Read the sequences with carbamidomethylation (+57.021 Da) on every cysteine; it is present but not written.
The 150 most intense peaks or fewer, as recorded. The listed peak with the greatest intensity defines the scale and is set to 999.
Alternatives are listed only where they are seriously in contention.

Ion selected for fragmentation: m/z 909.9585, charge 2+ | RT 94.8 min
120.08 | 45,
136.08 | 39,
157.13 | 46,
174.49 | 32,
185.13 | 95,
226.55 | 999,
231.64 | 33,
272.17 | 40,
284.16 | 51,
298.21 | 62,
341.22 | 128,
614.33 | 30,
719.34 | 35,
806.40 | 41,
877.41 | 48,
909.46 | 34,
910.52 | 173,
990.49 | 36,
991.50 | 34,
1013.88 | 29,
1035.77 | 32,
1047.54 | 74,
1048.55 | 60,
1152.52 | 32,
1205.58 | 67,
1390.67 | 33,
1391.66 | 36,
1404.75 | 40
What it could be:
#1 AILMNASQLASYDFFK (90%)
Modified residues: none | Formula: C84H127N19O24S | Calculated monoisotopic mass: 1817.9022 Da | Error: +0.1 ppm | Bonds covered: 7 of 15 | Neutral mass: 1817.902 Da
Explained peaks:
b2 185.13
y10 1205.58
b3 298.21
y7 877.41
a2 157.13
immonium F 120.08
immonium Y 136.08
y8 990.49
y5 719.34
y8 M+1 991.50
y12 1390.67
b6 614.33

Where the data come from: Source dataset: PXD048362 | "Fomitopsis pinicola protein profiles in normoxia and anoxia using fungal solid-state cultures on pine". Sample from Fomitopsis pinicola. The protein sample was treated with trypsin for digestion. What were the spectra measured on? Orbitrap Exploris 480.